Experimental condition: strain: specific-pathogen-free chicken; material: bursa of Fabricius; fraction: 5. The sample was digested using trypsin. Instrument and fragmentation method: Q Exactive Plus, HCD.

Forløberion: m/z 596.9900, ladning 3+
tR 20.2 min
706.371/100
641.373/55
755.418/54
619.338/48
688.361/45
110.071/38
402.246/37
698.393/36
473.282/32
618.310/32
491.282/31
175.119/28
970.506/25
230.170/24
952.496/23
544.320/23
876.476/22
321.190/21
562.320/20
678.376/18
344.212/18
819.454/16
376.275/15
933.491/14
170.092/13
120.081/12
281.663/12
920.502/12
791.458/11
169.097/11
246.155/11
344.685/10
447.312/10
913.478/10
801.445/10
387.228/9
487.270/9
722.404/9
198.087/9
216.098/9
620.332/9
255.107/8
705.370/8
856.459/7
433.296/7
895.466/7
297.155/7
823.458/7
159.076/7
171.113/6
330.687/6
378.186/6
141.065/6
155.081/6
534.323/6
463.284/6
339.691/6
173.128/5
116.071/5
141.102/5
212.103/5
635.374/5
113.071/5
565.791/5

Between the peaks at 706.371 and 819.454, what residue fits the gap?
The separation is 113.083, consistent with leucine or isoleucine (L/I) at residue mass 113.084.

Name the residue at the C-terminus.
Arginine (R).

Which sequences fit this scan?
[+229.1629]-NFAGSLGGTGGPAAGVAR
Match confidence: 0.99
Not ruled out: none in contention

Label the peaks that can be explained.
imm F (120.081), internal-GT-H2O (141.065), internal-PA-CO (141.102), internal-GP (155.081), internal-GT (159.076), internal-PA (169.097), internal-LG (171.113), y1 (175.119), internal-AGS-H2O (198.087), internal-GGP (212.103), internal-AGS (216.098), intact tag (230.170), y2 (246.155), internal-GPAA (297.155), y7++ (321.190), b1 (344.212), y4 (402.246), a2 (463.284), y5 (473.282), b2 (491.282), a3 (534.323), y6 (544.320), b3 (562.320), b4 (619.338), y7 (641.373), a5 (678.376), b5-H2O (688.361), y8 (698.393), b5 (706.371), y9 (755.418), a6 (791.458), b6-H2O (801.445), b6 (819.454), y10 (856.459), b7 (876.476), y11-H2O (895.466), y11 (913.478), b8 (933.491), y12-H2O (952.496), y12 (970.506)

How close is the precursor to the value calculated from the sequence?
Computed m/z 596.9900, giving 0.0 ppm error.

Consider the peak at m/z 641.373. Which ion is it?
The ion y7 gives the peak at m/z 641.373; it corresponds to the last 7 residues (PAAGVAR), charge 1+.

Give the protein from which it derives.
Heterogeneous nuclear ribonucleoprotein M (HNRNPM, A0A8V1AIA0), residues 675 to 692.